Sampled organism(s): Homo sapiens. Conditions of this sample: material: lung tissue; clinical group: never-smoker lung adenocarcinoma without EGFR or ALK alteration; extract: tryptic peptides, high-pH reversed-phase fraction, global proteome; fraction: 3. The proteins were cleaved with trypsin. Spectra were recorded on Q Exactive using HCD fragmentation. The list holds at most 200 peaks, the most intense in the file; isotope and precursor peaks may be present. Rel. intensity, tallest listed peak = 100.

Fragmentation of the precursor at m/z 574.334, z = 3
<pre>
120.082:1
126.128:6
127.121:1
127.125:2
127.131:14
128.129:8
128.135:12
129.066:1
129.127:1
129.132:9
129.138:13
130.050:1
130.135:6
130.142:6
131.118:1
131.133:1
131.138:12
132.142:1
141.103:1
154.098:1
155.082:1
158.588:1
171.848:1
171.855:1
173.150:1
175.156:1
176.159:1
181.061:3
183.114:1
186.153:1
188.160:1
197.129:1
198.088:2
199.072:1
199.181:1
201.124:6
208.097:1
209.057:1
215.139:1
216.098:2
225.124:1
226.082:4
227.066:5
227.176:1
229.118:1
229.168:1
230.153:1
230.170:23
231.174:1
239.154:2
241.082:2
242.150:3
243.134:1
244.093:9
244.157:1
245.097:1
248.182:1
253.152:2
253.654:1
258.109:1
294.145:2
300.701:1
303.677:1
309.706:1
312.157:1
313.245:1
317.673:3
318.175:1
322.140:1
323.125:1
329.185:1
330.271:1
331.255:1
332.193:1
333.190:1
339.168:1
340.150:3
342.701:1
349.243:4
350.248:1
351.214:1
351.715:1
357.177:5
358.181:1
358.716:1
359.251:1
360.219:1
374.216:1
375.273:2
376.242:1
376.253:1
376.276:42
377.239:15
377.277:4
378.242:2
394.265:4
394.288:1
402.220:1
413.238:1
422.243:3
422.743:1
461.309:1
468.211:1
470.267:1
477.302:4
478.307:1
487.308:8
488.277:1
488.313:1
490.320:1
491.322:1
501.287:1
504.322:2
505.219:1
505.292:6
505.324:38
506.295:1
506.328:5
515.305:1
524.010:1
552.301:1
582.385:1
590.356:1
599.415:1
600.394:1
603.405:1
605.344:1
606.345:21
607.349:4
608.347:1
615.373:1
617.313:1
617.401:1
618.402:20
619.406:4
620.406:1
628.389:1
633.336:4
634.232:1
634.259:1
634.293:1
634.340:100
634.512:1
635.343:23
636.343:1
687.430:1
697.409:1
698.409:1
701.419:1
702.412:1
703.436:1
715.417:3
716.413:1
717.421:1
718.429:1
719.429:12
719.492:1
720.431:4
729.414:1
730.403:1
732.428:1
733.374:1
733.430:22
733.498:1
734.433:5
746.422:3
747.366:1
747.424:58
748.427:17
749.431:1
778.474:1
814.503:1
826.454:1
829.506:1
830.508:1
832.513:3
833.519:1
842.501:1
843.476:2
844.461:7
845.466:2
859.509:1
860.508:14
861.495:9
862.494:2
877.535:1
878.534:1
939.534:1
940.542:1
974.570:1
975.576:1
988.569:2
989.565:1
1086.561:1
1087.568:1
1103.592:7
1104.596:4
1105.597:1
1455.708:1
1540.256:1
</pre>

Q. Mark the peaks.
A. immonium F at 120.082; tag reporter at 126.128; tag reporter at 127.121; tag reporter at 127.125; tag reporter at 127.131; tag reporter at 128.129; tag reporter at 128.135; tag reporter at 129.127; tag reporter at 129.132; tag reporter at 129.138; tag reporter at 130.135; tag reporter at 130.142; tag reporter at 131.133; tag reporter at 131.138; tag reporter iso1 at 132.142; internal-LL-CO at 199.181; internal-DL-CO at 201.124; internal-EL-CO at 215.139; internal-QD-CO at 216.098; internal-EL-H2O at 225.124; internal-LL at 227.176; internal-DL at 229.118; cleaved tag at 230.170; cleaved tag iso1 at 231.174; internal-LQ at 242.150; internal-EL at 243.134; internal-QD at 244.093; y2-H2O++ at 244.157; internal-QD iso1 at 245.097; internal-QE at 258.109; y3-H2O++ at 300.701; y3++ at 309.706; a1 at 349.243; a1 iso1 at 350.248; internal-LQD at 357.177; internal-LQD iso1 at 358.181; y1-NH3 at 359.251; y1 at 376.276; b1 at 377.239; y1 iso1 at 377.277; b1 iso1 at 378.242; y5-H2O++ at 422.243; y5-H2O++ iso1 at 422.743; a2 at 477.302; a2 iso1 at 478.307; y2-H2O at 487.308; y2-H2O iso1 at 488.313; b2 at 505.292; b2 iso1 at 506.295; y3-H2O at 600.394; a3 at 606.345; a3 iso1 at 607.349; a3 iso2 at 608.347; b3-NH3 at 617.313; y3 at 618.402; y3 iso1 at 619.406; y3 iso2 at 620.406; b3 at 634.340; b3 iso1 at 635.343; b3 iso2 at 636.343; y4-H2O at 715.417; a4 at 719.429; a4 iso1 at 720.431; b4-H2O at 729.414; b4-NH3 at 730.403; y4 at 733.430; y4 iso1 at 734.433; b4 at 747.424; b4 iso1 at 748.427; b4 iso2 at 749.431; a5 at 832.513; a5 iso1 at 833.519; b5-H2O at 842.501; b5-NH3 at 843.476; y5-NH3 at 844.461; y5-NH3 iso1 at 845.466; b5 at 860.508; y5 at 861.495; y5 iso1 at 862.494; y6 at 974.570; y6 iso1 at 975.576; b6 at 988.569; b6 iso1 at 989.565; b7-NH3 at 1086.561; b7-NH3 iso1 at 1087.568; b7 at 1103.592; b7 iso1 at 1104.596; b7 iso2 at 1105.597

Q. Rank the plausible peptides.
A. (tmt)-FQELLQDLEK(tmt)
Assignment confidence: firm, 99%
Alternatives: none close

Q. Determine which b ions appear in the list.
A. b1, b2, b3, b4, b5, b6 and b7.